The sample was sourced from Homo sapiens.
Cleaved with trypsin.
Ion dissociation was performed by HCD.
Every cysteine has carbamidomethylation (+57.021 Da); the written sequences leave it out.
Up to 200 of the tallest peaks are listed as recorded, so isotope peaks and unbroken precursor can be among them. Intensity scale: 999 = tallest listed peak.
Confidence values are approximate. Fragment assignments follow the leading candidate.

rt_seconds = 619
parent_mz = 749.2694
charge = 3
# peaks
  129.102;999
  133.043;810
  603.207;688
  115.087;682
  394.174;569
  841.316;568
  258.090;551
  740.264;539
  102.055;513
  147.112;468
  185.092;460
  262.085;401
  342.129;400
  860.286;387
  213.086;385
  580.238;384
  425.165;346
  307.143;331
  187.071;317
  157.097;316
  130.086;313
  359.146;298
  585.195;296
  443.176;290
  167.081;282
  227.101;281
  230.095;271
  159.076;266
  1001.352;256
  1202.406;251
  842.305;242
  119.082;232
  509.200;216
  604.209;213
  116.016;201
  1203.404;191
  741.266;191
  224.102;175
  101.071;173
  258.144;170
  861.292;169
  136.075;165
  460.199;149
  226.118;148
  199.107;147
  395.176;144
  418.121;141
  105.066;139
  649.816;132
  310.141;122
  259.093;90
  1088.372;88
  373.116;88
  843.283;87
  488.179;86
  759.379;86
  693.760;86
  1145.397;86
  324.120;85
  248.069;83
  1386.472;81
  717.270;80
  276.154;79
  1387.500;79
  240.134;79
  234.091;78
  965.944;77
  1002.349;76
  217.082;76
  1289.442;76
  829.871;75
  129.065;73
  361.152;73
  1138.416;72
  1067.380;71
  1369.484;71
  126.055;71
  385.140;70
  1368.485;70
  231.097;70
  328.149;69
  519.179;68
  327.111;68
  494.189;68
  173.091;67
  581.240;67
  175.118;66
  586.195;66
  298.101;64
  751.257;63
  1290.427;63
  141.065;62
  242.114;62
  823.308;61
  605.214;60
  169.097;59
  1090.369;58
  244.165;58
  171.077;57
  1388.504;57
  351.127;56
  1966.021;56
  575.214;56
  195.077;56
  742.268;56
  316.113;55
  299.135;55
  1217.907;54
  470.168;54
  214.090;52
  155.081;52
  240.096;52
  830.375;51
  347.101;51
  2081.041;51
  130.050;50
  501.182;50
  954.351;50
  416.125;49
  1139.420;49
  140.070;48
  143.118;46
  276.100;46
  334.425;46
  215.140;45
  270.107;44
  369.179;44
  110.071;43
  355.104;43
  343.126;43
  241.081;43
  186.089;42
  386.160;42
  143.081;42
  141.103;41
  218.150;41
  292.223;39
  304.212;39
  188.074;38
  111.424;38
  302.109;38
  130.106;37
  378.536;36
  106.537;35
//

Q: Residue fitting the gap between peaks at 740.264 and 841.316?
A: A residue mass of 101.048, that of threonine (T), matches the observed gap of 101.052.

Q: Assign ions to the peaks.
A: 147.112 [y1 +K] | 307.143 [y2 +C] | 394.174 [y3 +S] | 509.200 [y4 +D] | 580.238 [y5 +A] | 740.264 [y6 +C] | 841.316 [y7 +T] | 1001.352 [y8 +C] | 1088.372 [y9 +S] | 1145.397 [y10 +G] | 1289.442 [y12 +SG] | 693.760 [y13^2 +P] | 213.086 [b2 +DP] | 342.129 [b3 +E] | 443.176 [b4 +T] | 603.207 [b5 +C] | 860.286 [b7 +PC] | 129.102 [y1-H2O] | 130.086 [y1-NH3] | 823.308 [y7-H2O] | 1368.485 [y13-H2O] | 1369.484 [y13-NH3] | 195.077 [b2-H2O] | 324.120 [b3-H2O] | 425.165 [b4-H2O] | 585.195 [b5-H2O] | 185.092 [a2] | 575.214 [a5] | 159.076 [int AD-CO] | 187.071 [int AD] | 199.107 [int PE-CO] | 224.102 [int PSG-H2O] | 227.101 [int PE] | 230.095 [int CP-CO] | 231.097 [int ET] | 234.091 [int TC-CO] | 242.114 [int PSG] | 248.069 [int SC] | 258.090 [int CP] | 262.085 [int TC] | 299.135 [int PSGG] | 310.141 [int PET-H2O] | 328.149 [int PET] | 347.101 [int CAD] | 418.121 [int CPC] | 488.179 [int PETC] | 102.055 [Imm-E] | 133.043 [Imm-C(cam)] | 130.106 [y1-H2O+i] | 188.074 [int AD+i] | 214.090 [b2+i] | 259.093 [int CP+i] | 395.176 [y3+i] | 581.240 [y5+i] | 586.195 [b5-H2O+i] | 604.209 [b5+i] | 605.214 [b5+2i] | 741.266 [y6+i] | 742.268 [y6+2i] | 861.292 [b7+i] | 1002.349 [y8+i]

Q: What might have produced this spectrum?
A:
1. DPETCPCPSGGSCTCADSCK (secure)

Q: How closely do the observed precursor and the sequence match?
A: The deviation from the calculated m/z of 749.2690 is +0.6 ppm.

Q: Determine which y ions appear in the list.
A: y1, y2, y3, y4, y5, y6, y7, y8, y9, y10, y12 and y13.

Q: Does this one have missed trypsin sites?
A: Zero.

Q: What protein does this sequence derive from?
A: Metallothionein-3 (MT3, P25713), residues 2 to 21.